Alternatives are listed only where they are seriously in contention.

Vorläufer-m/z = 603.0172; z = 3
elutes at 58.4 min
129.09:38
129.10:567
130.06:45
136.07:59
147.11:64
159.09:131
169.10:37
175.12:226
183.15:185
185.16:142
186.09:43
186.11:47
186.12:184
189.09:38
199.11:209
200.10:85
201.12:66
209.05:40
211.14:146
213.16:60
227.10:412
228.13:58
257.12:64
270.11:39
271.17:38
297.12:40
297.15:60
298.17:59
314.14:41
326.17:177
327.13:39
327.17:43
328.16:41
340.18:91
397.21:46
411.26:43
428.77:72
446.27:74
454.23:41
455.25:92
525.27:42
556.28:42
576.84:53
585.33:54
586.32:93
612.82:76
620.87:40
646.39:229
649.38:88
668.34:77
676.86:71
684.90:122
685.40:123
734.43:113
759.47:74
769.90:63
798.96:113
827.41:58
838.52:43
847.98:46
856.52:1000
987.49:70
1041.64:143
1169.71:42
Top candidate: LPEVAGAQGKPLSISALR
Certainty: 99%
Modified residues: none | Cleavages seen: 12 of 17 | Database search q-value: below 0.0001 | Protein match: Uncharacterized protein (NITMOv2_4475, A0A0K2GIZ3) | Protein positions: 142-159 | Organism: Nitrospira moscoviensis | Neutral mass: 1806.030 Da
Ions assigned: [(175.12, "y1"), (183.15, "a2"), (186.09, "internal QG"), (186.12, "internal GK"), (199.11, "internal PE-CO"), (200.10, "internal AQ"), (201.12, "internal LS"), (211.14, "b2"), (227.10, "internal PE"), (228.13, "internal VAG"), (257.12, "internal GAQ"), (271.17, "y2-NH3"), (298.17, "internal PLS"), (314.14, "internal GAQG"), (326.17, "internal PEV"), (328.16, "internal AGAQ"), (340.18, "b3"), (397.21, "internal PEVA"), (411.26, "internal PLSI"), (428.77, "y8^2"), (446.27, "y4"), (454.23, "internal PEVAG"), (525.27, "internal PEVAGA"), (576.84, "y11-NH3^2"), (620.87, "y12^2"), (646.39, "y6"), (649.38, "y13^2"), (684.90, "y14^2"), (685.40, "y14^2+i"), (734.43, "y15^2"), (759.47, "y7"), (798.96, "y16^2"), (838.52, "y8-H2O"), (856.52, "y8"), (1041.64, "y10"), (1169.71, "y11")]

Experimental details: The material is from Nitrospira moscoviensis. Conditions of this sample: run type: fraction series; strain: M-1; genome: NZ_CP011801.1; material: cells; medium: NOB mineral salts medium with nitrite; setting: membrane bioreactor, steady state; extract: soluble protein fraction, high pH reversed-phase fractionated; fraction: high pH fraction 8. Digest: trypsin. Recorded on Q Exactive.